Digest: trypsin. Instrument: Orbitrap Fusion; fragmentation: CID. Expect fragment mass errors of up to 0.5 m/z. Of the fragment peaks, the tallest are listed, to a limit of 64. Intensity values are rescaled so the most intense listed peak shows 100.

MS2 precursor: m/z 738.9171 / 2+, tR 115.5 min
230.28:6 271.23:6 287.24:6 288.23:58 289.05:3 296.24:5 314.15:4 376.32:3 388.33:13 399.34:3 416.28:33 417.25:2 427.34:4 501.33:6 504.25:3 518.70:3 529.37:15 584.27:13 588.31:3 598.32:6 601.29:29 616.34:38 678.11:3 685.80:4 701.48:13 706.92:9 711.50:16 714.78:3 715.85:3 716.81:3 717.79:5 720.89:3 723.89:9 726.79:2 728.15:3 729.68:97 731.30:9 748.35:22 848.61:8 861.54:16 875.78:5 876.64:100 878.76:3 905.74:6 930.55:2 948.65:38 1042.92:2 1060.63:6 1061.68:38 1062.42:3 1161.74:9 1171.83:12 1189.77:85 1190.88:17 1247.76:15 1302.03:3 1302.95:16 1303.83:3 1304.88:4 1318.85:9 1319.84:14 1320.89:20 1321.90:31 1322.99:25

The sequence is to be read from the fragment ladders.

Since the precursor at m/z 738.9171 has charge 2+, its neutral mass is 1475.820 Da.

y series read C-terminus first; origin at water plus a proton (19.018):
y2 288.23: +269.21 = a gap that fits L/I + R (order open)
y4 504.25: +216.02 = a gap that fits D + T, or E + S (order open)
y5 601.29: +97.04 = P
y6 748.35: +147.06 = F
y7 861.54: +113.19 = L/I
y8 948.65: +87.11 = S
y9 1061.68: +113.03 = L/I
Final y -> MH+: 415.15 = a gap that fits W, or A + D, or E + G, or S + V, after taking off the terminal +229.16 (order open)

The b series goes from the N-terminus, and its starting value is a proton (1.007):
b1 287.24: +286.23 = G with the terminal +229.16
b2 416.28: +129.04 = E
b3 529.37: +113.09 = L/I
b4 616.34: +86.97 = S
b6 876.64: +260.30 = a gap that fits E + M, or F + L/I, or L/I + M(+15.99), or P + Y (order open)
b8 1060.63: +183.99 = a gap that fits A + L/I, or P + S (order open)
b9 1189.77: +129.14 = E
b10 1302.95: +113.18 = L/I
Last b -> MH+ - H2O (whole peptide): 155.87 = R

Given the precursor mass, the b ion at 1060.63 and the y ion at 504.25 break bonds that are 87.05 apart: S

Sequence matched: (+229.16)-GELSIFPSEIR (theoretical mass 1475.819 Da). Telling L from I takes more than these masses.

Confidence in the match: 0.99
Peak identities:
| m/z | ion |
|---|---|
| 271.23 | y2-NH3+ |
| 287.24 | b1+ |
| 288.23 | y2+ |
| 388.33 | a2+ |
| 416.28 | b2+ |
| 501.33 | a3+ |
| 504.25 | y4+ |
| 529.37 | b3+ |
| 584.27 | y5-NH3+ |
| 588.31 | a4+ |
| 598.32 | b4-H2O+ |
| 601.29 | y5+ |
| 616.34 | b4+ |
| 701.48 | a5+ |
| 711.50 | b5-H2O+ |
| 731.30 | y6-NH3+ |
| 748.35 | y6+ |
| 848.61 | a6+ |
| 861.54 | y7+ |
| 876.64 | b6+ |
| 930.55 | y8-H2O+ |
| 948.65 | y8+ |
| 1060.63 | b8+ |
| 1061.68 | y9+ |
| 1161.74 | a9+ |
| 1171.83 | b9-H2O+ |
| 1189.77 | b9+ |
| 1302.95 | b10+ |
| 1303.83 | b10+ 13C |